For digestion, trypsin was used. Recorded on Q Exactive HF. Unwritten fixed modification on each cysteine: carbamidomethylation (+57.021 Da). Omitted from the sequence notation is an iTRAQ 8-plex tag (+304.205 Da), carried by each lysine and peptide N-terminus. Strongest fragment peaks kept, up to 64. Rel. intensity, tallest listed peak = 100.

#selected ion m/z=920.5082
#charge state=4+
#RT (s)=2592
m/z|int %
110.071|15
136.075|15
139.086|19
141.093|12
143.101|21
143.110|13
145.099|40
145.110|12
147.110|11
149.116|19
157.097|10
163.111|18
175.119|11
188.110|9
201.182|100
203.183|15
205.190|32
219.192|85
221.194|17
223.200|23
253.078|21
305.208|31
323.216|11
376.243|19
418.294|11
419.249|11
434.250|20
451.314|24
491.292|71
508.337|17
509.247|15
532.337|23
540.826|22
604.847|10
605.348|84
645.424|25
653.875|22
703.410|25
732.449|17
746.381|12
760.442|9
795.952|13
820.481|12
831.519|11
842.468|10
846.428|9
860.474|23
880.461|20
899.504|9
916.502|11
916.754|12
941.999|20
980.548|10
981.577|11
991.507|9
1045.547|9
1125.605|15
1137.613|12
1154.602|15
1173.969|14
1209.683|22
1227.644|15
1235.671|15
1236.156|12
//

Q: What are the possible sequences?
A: EKDVEPVGQEYIEEIKNEEGK (0.99)

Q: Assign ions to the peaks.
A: 605.348 [b5++], 491.292 [b3++], 703.410 [b7++], 451.314 [y1+], 860.474 [b10++], 540.826 [b4++], 653.875 [b6++], 1209.683 [b5+], 434.250 [b1+], 880.461 [y5+], 941.999 [b11++], 508.337 [y2+], 136.075 [Y immonium], 1235.671 [y16++], 795.952 [b9++], 1137.613 [y14++], 981.577 [b3+], 980.548 [y11++], 842.468 [y9++]

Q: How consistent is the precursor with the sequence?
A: Compared with the calculated m/z (920.5091), the error amounts to -1.0 ppm.